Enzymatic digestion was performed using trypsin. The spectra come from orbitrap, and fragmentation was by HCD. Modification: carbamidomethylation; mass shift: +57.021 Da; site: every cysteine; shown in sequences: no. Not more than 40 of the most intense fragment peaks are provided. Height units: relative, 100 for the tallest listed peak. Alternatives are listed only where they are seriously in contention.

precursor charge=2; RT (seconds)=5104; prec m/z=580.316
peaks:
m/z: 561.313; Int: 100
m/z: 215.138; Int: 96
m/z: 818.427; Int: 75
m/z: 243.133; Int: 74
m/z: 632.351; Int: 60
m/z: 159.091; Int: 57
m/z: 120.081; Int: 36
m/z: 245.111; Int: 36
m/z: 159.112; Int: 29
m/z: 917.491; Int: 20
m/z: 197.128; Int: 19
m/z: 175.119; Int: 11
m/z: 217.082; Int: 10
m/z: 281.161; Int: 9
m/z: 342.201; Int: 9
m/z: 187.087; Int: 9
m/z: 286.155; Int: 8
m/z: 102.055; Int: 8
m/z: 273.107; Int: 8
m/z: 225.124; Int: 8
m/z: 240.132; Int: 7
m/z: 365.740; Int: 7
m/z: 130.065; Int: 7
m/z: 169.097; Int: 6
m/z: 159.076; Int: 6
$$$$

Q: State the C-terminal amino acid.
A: R (arginine).

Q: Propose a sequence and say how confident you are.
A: {"ELVWAPAAFR": 0.99}

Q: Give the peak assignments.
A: 102.06 (a1); 120.08 (immonium F); 159.09 (immonium W); 169.10 (AP internal); 175.12 (y1); 215.14 (a2); 225.12 (b2-H2O); 240.13 (APA internal); 243.13 (b2); 281.16 (y5^2+); 286.16 (VW internal); 342.20 (b3); 561.31 (y5); 632.35 (y6); 818.43 (y7); 917.49 (y8)

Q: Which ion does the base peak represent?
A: Ion: y5. m/z: 561.313. Corresponds to the last 5 residues (PAAFR), charge 1+.